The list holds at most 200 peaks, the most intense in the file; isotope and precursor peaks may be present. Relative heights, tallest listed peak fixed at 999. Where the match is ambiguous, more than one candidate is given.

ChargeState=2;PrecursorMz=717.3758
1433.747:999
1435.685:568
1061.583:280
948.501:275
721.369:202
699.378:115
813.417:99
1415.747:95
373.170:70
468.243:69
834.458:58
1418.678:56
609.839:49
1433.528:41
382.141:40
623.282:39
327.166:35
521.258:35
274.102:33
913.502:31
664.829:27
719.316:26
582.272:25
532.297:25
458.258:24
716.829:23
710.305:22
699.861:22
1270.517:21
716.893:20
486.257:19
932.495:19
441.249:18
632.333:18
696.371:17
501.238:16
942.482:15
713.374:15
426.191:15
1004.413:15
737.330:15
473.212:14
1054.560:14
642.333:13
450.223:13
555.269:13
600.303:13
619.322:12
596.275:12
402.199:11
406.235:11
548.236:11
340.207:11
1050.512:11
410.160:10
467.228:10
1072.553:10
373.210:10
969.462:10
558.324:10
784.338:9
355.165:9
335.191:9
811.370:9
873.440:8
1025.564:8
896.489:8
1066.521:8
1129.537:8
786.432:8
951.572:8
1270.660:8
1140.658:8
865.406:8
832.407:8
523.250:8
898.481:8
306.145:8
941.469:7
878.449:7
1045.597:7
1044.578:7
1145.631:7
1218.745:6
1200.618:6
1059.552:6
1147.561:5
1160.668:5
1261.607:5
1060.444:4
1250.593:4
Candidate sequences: {"ESGVINLK[+72.0211]DATSK": 0.90}
From protein: ATP synthase F(1) complex catalytic subunit beta, mitochondrial (Atp5f1b, P56480); Cleavage: one end was not made by the enzyme; Residues the ladder does not order: E1-G3, S12-K13
Peak assignments:
b(3)	274.102
y(3)	335.191
b(4)-H2O	355.165
b(4)	373.170
y(4)	406.235
b(5)-H2O	468.243
b(5)	486.257
y(5)	521.258
b(6)	600.303
b(7)	713.374
y(6)	721.369
y(7)	834.458
b(8)-NH3	896.489
b(8)	913.502
y(8)	948.501
y(9)-NH3	1044.578
y(9)	1061.583
y(10)	1160.668
b(11)	1200.618
precursor	1433.747

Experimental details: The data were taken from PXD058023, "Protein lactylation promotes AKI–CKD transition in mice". The sample was taken from Mus musculus. Sample conditions: material: kidney. The digestion used trypsin. Instrument for these spectra: timsTOF Pro. Fragment peaks have been charge-reduced to 1+ wherever their charge could be determined.